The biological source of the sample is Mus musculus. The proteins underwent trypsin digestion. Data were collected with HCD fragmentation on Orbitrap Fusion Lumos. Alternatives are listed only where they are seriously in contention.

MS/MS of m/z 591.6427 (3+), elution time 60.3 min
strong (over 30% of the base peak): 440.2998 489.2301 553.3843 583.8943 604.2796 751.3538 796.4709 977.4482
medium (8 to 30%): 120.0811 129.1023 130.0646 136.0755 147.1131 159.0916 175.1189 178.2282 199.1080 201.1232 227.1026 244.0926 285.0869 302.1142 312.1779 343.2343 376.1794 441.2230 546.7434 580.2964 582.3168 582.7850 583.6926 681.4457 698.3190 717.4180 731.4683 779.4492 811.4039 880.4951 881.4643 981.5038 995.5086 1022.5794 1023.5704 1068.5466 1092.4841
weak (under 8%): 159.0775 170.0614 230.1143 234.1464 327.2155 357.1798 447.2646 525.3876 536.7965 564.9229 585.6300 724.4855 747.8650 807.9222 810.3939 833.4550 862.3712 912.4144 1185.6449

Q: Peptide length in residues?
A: Residues: 14.

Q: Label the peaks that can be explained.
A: b2-NH3(2+) at 120.0811, immonium Y at 136.0755, y1 at 175.1189, internal PE-CO at 199.1080, internal PE at 227.1026, internal QD at 244.0926, y2 at 312.1779, b3 at 327.2155, internal LQD at 357.1798, y5(2+) at 376.1794, b4 at 440.2998, y3 at 441.2230, b8(2+) at 447.2646, y7(2+) at 489.2301, a5 at 525.3876, y8(2+) at 546.7434, b5 at 553.3843, p-H2O(3+) at 585.6300, y4 at 604.2796, b6 at 681.4457, y5 at 751.3538, b7-NH3 at 779.4492, b7 at 796.4709, y7 at 977.4482, b9 at 1022.5794, y8 at 1092.4841

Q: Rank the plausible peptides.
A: RVALLQDPEFYEHR
Match confidence: confident

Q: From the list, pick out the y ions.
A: y1, y2, y3, y4, y5, y7 and y8.

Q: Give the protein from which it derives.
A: Bifunctional 3'-phosphoadenosine 5'-phosphosulfate synthase 2 (Papss2, O88428), residues 330 to 343; it is shared, with other genes numbering 1.